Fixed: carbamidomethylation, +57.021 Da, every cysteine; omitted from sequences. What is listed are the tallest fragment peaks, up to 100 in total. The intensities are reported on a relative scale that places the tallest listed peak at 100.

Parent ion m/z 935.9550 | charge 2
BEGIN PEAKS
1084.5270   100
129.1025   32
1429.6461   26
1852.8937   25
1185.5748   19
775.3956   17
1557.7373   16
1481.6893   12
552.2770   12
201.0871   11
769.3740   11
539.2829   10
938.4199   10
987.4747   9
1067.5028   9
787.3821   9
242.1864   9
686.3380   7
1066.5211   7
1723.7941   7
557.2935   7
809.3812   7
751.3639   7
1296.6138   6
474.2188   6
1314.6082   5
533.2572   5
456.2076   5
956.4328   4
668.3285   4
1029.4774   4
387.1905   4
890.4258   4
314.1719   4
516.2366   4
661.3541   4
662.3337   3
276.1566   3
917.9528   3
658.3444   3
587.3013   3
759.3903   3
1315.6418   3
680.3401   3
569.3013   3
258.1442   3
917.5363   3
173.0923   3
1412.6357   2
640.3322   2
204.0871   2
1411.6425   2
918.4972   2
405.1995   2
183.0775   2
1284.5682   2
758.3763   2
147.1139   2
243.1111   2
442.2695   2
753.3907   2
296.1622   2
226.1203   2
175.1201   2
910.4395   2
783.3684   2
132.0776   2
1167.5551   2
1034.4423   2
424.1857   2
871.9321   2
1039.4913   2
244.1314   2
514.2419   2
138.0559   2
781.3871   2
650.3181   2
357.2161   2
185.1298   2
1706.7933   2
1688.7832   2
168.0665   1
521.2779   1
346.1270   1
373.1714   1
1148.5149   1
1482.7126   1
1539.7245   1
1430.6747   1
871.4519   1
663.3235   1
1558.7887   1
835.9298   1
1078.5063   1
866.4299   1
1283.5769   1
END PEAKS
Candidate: EALKDETPPDNKQEEK
Conf.: 99%
Alternatives: nothing close
Modified residues: none
Chemical formula: C78H127N21O32
Precursor mass error: -0.1 ppm
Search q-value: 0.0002
Protein's organism: Apis mellifera
Ion assignments:
y1-H2O+: 129.1025
y1+: 147.1139
a2+: 173.0923
b2-H2O+: 183.0775
internal AL: 185.1298
b2+: 201.0871
internal LK: 242.1864
internal KD: 244.1314
y2-H2O+: 258.1442
y2+: 276.1566
b3-H2O+: 296.1622
b3+: 314.1719
internal DET: 346.1270
internal LKD: 357.2161
internal KDE: 373.1714
y3-H2O+: 387.1905
y3+: 405.1995
internal PPDN: 424.1857
b4+: 442.2695
internal KDET: 474.2188
y4-NH3+: 516.2366
y4+: 533.2572
b5-H2O+: 539.2829
internal PPDNK: 552.2770
b5+: 557.2935
a6+: 658.3444
y5+: 661.3541
b6-H2O+: 668.3285
internal PPDNKQ: 680.3401
b6+: 686.3380
y6-NH3+: 758.3763
a7+: 759.3903
b7-H2O+: 769.3740
y6+: 775.3956
b7+: 787.3821
b8-H2O+: 866.4299
y7+: 890.4258
y8+: 987.4747
y9-H2O+: 1066.5211
y9-NH3+: 1067.5028
b10-H2O+: 1078.5063
y9+: 1084.5270
y10-H2O+: 1167.5551
y10+: 1185.5748
y11-H2O+: 1296.6138
y11+: 1314.6082
y12-H2O+: 1411.6425
y12-NH3+: 1412.6357
y12+: 1429.6461
y13-H2O+: 1539.7245
y13+: 1557.7373
b15-H2O+: 1706.7933

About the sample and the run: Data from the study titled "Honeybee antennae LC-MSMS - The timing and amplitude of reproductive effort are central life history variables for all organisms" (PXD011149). Organism: Apis mellifera. Nurse bee antennae homogenized in liquid nitrogen, urea/thiourea/CHAPS lysis, trypsin digestion, high pH reversed-phase fractionation into 7 fractions; nano-LC-MS/MS on Q Exactive HF with EASY-nLC 1200; label-free quantification in PEAKS. Proteolysis was carried out with trypsin.